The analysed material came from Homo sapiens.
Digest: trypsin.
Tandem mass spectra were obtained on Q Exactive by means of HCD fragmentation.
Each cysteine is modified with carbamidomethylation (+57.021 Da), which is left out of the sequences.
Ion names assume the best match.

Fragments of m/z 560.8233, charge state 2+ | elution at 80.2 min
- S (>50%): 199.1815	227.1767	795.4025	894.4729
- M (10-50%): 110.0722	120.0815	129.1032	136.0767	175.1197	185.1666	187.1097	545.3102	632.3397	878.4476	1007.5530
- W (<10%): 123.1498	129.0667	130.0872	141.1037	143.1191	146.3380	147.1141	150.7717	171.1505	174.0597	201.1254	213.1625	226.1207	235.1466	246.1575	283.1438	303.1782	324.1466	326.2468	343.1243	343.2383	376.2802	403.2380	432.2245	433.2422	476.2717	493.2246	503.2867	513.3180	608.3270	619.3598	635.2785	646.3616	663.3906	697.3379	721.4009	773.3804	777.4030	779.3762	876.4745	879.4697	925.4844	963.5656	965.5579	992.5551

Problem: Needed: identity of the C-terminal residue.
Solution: R (arginine).

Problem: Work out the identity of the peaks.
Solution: 129.07 [int(AG)] | 136.08 [immonium Y] | 175.12 [y1+] | 185.17 [int(LV-CO)] | 199.18 [a2+] | 201.13 [int(SL)] | 213.16 [int(LV)] | 227.18 [b2+] | 303.18 [y3+] | 326.25 [b3+] | 432.22 [y4+] | 545.31 [y5+] | 632.34 [y6+] | 777.40 [y7-H2O+] | 795.40 [y7+] | 876.47 [y8-H2O+] | 894.47 [y8+] | 1007.55 [y9+]

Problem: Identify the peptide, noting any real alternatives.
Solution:
1. ILVYSLEAGR, probability 99%